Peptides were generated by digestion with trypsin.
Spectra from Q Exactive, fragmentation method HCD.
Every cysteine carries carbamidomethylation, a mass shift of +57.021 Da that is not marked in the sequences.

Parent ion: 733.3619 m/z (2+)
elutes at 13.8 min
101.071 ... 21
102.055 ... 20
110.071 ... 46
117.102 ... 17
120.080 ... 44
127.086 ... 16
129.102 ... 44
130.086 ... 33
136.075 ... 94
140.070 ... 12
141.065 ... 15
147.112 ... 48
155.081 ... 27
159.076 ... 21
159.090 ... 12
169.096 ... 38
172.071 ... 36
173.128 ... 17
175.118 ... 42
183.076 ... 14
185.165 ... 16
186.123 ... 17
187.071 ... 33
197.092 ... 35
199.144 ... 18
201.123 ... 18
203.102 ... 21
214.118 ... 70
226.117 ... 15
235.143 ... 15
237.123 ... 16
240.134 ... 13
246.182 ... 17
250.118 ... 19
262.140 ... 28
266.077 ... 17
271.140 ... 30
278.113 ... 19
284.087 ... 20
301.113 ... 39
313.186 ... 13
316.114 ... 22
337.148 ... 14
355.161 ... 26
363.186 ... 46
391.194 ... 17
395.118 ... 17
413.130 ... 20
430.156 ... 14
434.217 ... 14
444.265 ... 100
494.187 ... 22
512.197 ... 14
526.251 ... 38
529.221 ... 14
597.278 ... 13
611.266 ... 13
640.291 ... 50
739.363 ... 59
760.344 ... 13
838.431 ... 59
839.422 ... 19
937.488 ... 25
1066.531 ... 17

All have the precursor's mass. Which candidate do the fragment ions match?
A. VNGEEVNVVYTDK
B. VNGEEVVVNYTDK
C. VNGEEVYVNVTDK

Result: B, VNGEEVVVNYTDK. For the b and y ions, the match counts are 10 for A, 12 for B and 9 for C.

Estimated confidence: very strong, 99%
Peak assignments: 102.055 -> immonium E | 129.102 -> y1-H2O | 130.086 -> y1-NH3 | 136.075 -> immonium Y | 147.112 -> y1 | 186.123 -> a2 | 197.092 -> b2-NH3 | 214.118 -> b2 | 262.140 -> y2 | 271.140 -> b3 | 301.113 -> internal-NGE | 313.186 -> internal-VVN | 316.114 -> internal-GEE | 363.186 -> y3 | 430.156 -> internal-NGEE | 494.187 -> internal-NYTD | 512.197 -> b5-NH3 | 526.251 -> y4 | 529.221 -> b5 | 611.266 -> b6-NH3 | 640.291 -> y5 | 739.363 -> y6 | 838.431 -> y7 | 937.488 -> y8 | 1066.531 -> y9